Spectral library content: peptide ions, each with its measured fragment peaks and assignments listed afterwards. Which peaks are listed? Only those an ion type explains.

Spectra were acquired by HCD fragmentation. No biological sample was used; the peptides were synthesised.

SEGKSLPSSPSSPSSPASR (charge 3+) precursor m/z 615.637
157.097 52 internal-PS-CO
167.081 38 internal-PS-H2O
185.092 105 internal-PS
186.124 33 internal-GK
189.087 61 a2
215.623 21 y4 2+
217.082 76 b2
254.113 169 internal-PSS-H2O
272.124 94 internal-PSS
342.175 21 y7-H2O 2+
350.186 21 b7 2+
351.182 421 y7 2+
384.697 16 b8-H2O 2+
385.693 183 y8-H2O 2+
386.240 20 internal-GKSL
394.698 128 y8 2+
402.198 21 b4
428.215 73 b9-H2O 2+
430.240 122 y4
437.218 31 b9 2+
456.208 21 internal-PSSPS
476.742 49 b10-H2O 2+
477.736 71 y10-H2O 2+
486.740 578 y10 2+
489.231 31 b5
517.273 102 y5
520.255 72 b11-H2O 2+
530.256 66 y11 2+
543.239 22 internal-PSSPSS
563.771 48 b12-H2O 2+
572.777 19 b12 2+
584.304 44 b6-H2O
602.314 225 b6
604.303 198 y6
609.629 52 p-H2O 3+
613.289 20 y13-H2O 2+
622.300 91 y13 2+
683.345 21 y7-H2O
699.363 28 b7
701.357 999 y7
768.387 53 b8-H2O
786.399 94 b8
788.390 271 y8
814.911 69 y17 2+
845.430 32 a9
855.420 195 b9-H2O
857.406 24 y9-H2O
873.431 470 b9
875.422 252 y9
954.460 19 y10-H2O
972.472 158 y10
1039.500 27 b11-H2O
1057.506 45 b11
1126.538 49 b12-H2O
1144.548 90 b12
Estimated probability: 0.99

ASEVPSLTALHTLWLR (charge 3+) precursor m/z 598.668
102.055 11 immonium E
131.081 31 a2
141.066 32 b2-H2O
159.076 55 b2
175.119 12 y1
183.112 10 internal-SL-H2O
199.071 12 internal-SE-H2O
201.123 22 internal-SL
217.081 22 internal-SE
229.118 22 internal-EV
270.108 172 b3-H2O
288.118 181 b3
316.148 18 internal-SEV
359.191 60 a4
369.176 20 b4-H2O
387.186 82 b4
474.281 12 y3
502.966 15 y13 3+
555.824 14 y9 2+
583.342 15 internal-PSLTAL
587.363 11 y4
592.663 17 p-H2O 3+
592.999 21 p-H2O 3+ isotope
612.365 20 y10 2+
655.881 43 y11 2+
688.414 17 y5
695.402 75 y12-H2O 2+
704.407 999 y12 2+
753.942 111 y13 2+
809.458 17 y14-H2O 2+
818.464 66 y14 2+
825.470 41 y6
861.979 14 y15 2+
862.481 16 y15 2+ isotope
938.552 26 y7
1009.594 18 y8
1110.642 20 y9
Estimated probability: 0.99

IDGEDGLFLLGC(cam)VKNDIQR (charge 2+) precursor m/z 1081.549
120.081 146 immonium F
171.112 50 internal-GL
175.119 210 y1
187.072 60 internal-GE
201.125 51 a2
229.117 52 b2
233.163 79 internal-LF-CO
261.160 58 internal-LF
286.141 237 b3
302.098 143 internal-DGE
303.178 70 y2
318.181 115 internal-GLF
415.179 65 b4
416.262 390 y3
417.128 112 internal-DGED
433.205 67 internal-DGLF
512.194 57 b5-H2O
531.289 79 y4
569.218 155 b6-H2O
587.233 156 b6
645.333 191 y5
773.422 200 y6
855.467 55 y7-NH3
872.497 156 y7
1032.525 170 y8
1089.548 999 y9
1202.631 777 y10
1315.720 533 y11
1445.772 53 y12-NH3
1462.780 469 y12
1632.880 83 y14
Estimated probability: 0.99

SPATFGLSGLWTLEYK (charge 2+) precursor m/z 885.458
185.092 148 b2
249.123 138 internal-TF
256.130 251 b3
310.176 362 y2
357.178 436 b4
439.219 230 y3
486.238 379 b5-H2O
504.244 238 b5
561.266 208 b6
646.358 124 a7
656.353 263 b7-H2O
674.357 455 b7
743.368 295 b8-H2O
761.378 539 b8
821.406 150 y6-H2O
839.436 217 y6
841.954 133 y15 2+
876.450 911 p-H2O 2+
876.936 330 p-NH3 2+
931.505 141 b10
1009.541 925 y8
1096.566 898 y9
1266.676 999 y11
1413.758 540 y12
1514.818 300 y13
Estimated probability: 0.99